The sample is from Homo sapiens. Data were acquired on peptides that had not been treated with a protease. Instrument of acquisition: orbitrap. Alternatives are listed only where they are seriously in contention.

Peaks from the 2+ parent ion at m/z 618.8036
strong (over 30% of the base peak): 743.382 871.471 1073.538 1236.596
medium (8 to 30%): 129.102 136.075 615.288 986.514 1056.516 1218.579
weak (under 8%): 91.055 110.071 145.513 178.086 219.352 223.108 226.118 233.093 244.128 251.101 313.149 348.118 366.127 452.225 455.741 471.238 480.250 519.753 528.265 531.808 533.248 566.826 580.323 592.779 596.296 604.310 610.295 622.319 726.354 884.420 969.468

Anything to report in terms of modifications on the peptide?
None to report.

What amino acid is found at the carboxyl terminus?
The residue is tyrosine (Y).

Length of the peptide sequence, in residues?
Number of residues: 9.

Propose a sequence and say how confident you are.
YSDKKYRNY 99%

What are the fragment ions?
immonium Y = 136.075, a2 = 223.108, b2-18 = 233.093, DK internal = 244.128, b2 = 251.101, b3-18 = 348.118, b3 = 366.127, y3 = 452.225, b7(2+) = 471.238, b8-17(2+) = 519.753, b8(2+) = 528.265, b5-18 = 604.310, prec-17(2+) = 610.295, y4 = 615.288, b5 = 622.319, y5-17 = 726.354, y5 = 743.382, y6 = 871.471, y7-17 = 969.468, y7 = 986.514, y8-17 = 1056.516, y8 = 1073.538, prec = 1236.596

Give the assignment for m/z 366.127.
That peak, m/z 366.127, is b3: the first 3 residues (YSD), charge 1+.

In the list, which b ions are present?
b2, b3, b5, b7 and b8.

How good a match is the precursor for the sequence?
m/z (calc) = 618.8040; error = -0.7 ppm.